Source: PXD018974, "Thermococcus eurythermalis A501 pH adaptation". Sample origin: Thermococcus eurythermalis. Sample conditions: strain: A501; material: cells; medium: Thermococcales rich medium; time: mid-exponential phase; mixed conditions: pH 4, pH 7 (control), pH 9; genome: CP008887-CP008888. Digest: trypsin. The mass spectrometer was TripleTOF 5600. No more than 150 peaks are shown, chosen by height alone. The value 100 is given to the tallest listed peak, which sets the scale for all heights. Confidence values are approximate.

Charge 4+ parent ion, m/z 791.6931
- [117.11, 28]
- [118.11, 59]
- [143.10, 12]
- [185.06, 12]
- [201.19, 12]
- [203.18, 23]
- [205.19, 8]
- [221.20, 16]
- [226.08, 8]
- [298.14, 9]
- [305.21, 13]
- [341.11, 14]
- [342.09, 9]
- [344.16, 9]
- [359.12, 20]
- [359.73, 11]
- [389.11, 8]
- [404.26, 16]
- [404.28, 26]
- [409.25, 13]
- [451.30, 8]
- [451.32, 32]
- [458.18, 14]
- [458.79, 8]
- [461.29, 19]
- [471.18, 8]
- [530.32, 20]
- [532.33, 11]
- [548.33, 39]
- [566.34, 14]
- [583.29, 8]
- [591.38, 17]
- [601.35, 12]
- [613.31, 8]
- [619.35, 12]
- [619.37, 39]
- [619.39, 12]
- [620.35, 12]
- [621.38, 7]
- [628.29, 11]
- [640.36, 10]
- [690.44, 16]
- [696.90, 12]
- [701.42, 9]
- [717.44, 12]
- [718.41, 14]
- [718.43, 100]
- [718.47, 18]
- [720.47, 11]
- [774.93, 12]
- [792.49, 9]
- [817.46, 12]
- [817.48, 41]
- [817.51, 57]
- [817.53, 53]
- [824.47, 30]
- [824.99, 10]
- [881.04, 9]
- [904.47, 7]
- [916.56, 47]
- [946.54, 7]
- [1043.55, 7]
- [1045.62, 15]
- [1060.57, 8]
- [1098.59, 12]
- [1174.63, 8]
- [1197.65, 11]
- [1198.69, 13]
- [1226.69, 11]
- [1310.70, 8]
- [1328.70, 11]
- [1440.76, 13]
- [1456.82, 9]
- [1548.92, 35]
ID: (itraq8)-VGSAVVVENDEIVGVITDRDILDK(itraq8)
Posterior probability: 0.99
Elemental formula: C124[13C]14H235N35[15N]2O46 | Calculated mass: 3162.7597 Da | Mass error: -5.2 ppm | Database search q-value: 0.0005 | Source protein: Inosine-5-monophosphate dehydrogenase (TEU_10285, A0A097QW30) | Location: 33-56
Assigned peaks: 117.11 reporter ion, 118.11 reporter ion, 305.21 intact tag, 341.11 int END-H2O, 359.12 int END, 404.28 b1, 451.32 y1, 458.18 int VEND, 461.29 b2, 530.32 b3-H2O, 532.33 y6(2+), 548.33 b3, 566.34 y2, 591.38 a4, 601.35 b4-H2O, 619.37 b4, 640.36 y8(2+), 690.44 a5, 696.90 y9(2+), 718.43 b5, 774.93 y11(2+), 817.51 b6, 824.47 y12(2+), 881.04 y13(2+), 916.56 b7, 1045.62 b8, 1548.92 y11